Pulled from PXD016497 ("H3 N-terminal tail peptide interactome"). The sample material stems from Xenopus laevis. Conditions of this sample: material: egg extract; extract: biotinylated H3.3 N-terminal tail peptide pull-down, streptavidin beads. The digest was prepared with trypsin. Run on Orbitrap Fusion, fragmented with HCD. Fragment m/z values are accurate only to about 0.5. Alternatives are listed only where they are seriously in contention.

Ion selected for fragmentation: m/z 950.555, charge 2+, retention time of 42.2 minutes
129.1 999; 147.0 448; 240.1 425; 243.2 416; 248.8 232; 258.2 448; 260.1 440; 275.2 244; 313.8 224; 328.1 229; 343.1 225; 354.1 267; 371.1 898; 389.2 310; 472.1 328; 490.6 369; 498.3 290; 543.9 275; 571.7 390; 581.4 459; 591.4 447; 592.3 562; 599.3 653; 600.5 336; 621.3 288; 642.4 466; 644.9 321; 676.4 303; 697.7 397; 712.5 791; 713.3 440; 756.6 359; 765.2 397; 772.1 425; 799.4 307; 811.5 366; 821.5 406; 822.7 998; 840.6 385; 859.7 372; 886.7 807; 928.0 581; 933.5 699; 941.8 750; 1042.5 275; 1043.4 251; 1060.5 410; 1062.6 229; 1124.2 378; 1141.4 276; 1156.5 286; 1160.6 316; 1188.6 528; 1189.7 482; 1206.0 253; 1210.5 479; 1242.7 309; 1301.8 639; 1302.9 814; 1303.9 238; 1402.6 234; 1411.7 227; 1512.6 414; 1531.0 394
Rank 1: KEIEVLKEQIVTTEIK - 0.99
Backbone bonds with an ion: 11 of 15
Marked peaks: y1-H2O (129.1), y1 (147.0), b2-H2O (240.1), b2 (258.2), y2 (260.1), a3 (343.1), b3-NH3 (354.1), b3 (371.1), y3 (389.2), b5-H2O (581.4), y5 (591.4), b5 (599.3), b5 13C (600.5), b6 (712.5), b6 13C (713.3), b13^2 or y13-H2O^2 (756.6), b7 (840.6), y15^2 (886.7), precursor-H2O^2 (941.8), y9-H2O (1042.5), y9 (1060.5), y10 (1188.6), y10 13C (1189.7), b10 (1210.5), y11 (1301.8)